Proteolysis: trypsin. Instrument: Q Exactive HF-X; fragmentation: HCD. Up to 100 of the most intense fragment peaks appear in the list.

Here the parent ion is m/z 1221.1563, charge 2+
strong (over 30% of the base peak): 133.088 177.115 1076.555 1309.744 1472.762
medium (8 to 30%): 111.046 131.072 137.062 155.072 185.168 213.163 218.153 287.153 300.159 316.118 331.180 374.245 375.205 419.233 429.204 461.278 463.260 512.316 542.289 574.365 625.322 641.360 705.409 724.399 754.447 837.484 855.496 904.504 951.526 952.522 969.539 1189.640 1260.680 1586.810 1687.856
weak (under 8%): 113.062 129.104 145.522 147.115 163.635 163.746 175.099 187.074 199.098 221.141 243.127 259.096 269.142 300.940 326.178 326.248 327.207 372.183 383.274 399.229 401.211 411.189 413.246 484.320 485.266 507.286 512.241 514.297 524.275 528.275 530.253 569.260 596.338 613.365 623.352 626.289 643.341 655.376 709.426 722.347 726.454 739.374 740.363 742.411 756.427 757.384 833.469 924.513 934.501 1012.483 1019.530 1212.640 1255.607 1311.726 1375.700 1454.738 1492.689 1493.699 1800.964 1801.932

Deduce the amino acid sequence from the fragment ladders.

Neutral mass 2440.298 Da (precursor m/z 1221.1563, 2+).

From a start of water plus a proton (19.018), the y ions read from the C-terminal end:
y1 147.115: +128.097 = K
y2 218.153: +71.038 = A
y? 374.245: +156.092 = perhaps R, or G + V (order unknown)
y? 461.278: +87.033 = S
y? 574.365: +113.087 = L/I
y? 705.409: +131.044 = M
y? 833.469: +128.060 = Q
y? 904.504: +71.035 = A
y? 1019.530: +115.026 = D
y? 1076.555: +57.025 = G
y? 1189.640: +113.085 = L/I
y? 1260.680: +71.040 = A
y? 1375.700: +115.020 = D
y? 1472.762: +97.062 = P
y? 1586.810: +114.048 = N
y? 1687.856: +101.046 = T
Step from the final y ion to the whole peptide (MH+): 753.45 = unidentified residues

Beginning at a proton (1.007), read the b ions from the N-terminus:
b2 213.163: +212.156 = perhaps L/I + V (order unknown)
b3 326.248: +113.085 = L/I
b4 383.274: +57.026 = G
b5 512.316: +129.042 = E
b6 641.360: +129.044 = E
b7 754.447: +113.087 = L/I
b8 855.496: +101.049 = T
b9 969.539: +114.043 = N

What the steps support is [212.156]LGEELTNPDALGDAQMLS[156.092]AK; they leave the rest open. Read L as L or I.

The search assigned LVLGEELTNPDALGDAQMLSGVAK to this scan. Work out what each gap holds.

212.156 Da is LV, whose residues add up to 212.152.
156.092 Da is GV, whose residues add up to 156.090.
The peptide's calculated mass is 2440.252 Da.

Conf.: 99%
Fragment assignments: 1472.762 is y15, 1076.555 is y11, 461.278 is y5, 641.360 is b6, 429.204 is internal LGEE, 1586.810 is y16, 213.163 is b2, 1687.856 is y17, 904.504 is y9, 1260.680 is y13, 1189.640 is y12, 754.447 is b7, 574.365 is y6, 374.245 is y4, 837.484 is b8-H2O, 218.153 is y2, 969.539 is b9, 705.409 is y7, 300.159 is internal LGE, 855.496 is b8, 316.118 is internal GEE, 185.168 is a2, 512.316 is b5, 952.522 is b9-H2O 13C, 951.526 is b9-H2O, 613.365 is a6, 399.229 is internal VLGE, 1375.700 is y14, 1019.530 is y10, 726.454 is a7, 372.183 is internal EEL, 833.469 is y8, 623.352 is b6-H2O, 484.320 is a5, 1212.640 is prec-NH3^2+, 187.074 is internal GE, 326.248 is b3, 129.104 is y1-H2O, 147.115 is y1, 259.096 is internal EE, 383.274 is b4